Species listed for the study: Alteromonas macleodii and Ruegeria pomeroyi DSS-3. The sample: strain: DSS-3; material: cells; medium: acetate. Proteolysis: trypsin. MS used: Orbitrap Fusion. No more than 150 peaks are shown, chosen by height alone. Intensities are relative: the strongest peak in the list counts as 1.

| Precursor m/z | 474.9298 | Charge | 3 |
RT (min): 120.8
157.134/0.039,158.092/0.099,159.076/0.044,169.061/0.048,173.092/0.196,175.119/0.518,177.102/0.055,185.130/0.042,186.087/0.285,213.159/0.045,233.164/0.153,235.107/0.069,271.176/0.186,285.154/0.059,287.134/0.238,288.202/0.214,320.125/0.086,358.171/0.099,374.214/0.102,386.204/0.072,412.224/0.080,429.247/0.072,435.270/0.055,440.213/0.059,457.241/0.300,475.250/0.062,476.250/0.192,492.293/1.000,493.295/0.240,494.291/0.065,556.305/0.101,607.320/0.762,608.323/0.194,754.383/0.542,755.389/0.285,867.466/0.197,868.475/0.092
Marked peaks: y1 175.12; y2 288.20; y3 435.27; y4 492.29; y5 607.32; y6 754.38; y7 867.47; b2 173.09; b4 358.17; b5 457.24; b6 556.31; y1-NH3 158.09; y2-NH3 271.18; b5-NH3 440.21; a5 429.25; int(TG) 159.08; int(GQ) 186.09; int(VL) 213.16; int(GQV) 285.15; int(TGQ) 287.13; int(FDG) 320.13; int(TGQV) 386.20; int(VLFD) 475.25; y4+i 493.30; y5+i 608.32; y6+i 755.39; y7+i 868.48
ID: ATGQVVLFDGFLR
ID confidence: 99%
Other candidates: none
Mods: none; Elemental formula: C66H103N17O18; Calculated mass: 1421.7667 Da; Mass error: +0.6 ppm; Intensity explained: 88%; Backbone bonds with an ion: 10 of 12; Protein: DNA topoisomerase 1 (topA, Q5LNX4); Residues: 404-416; Protein's organism: Ruegeria pomeroyi; Order taken from the database: A1-T2, G3-Q4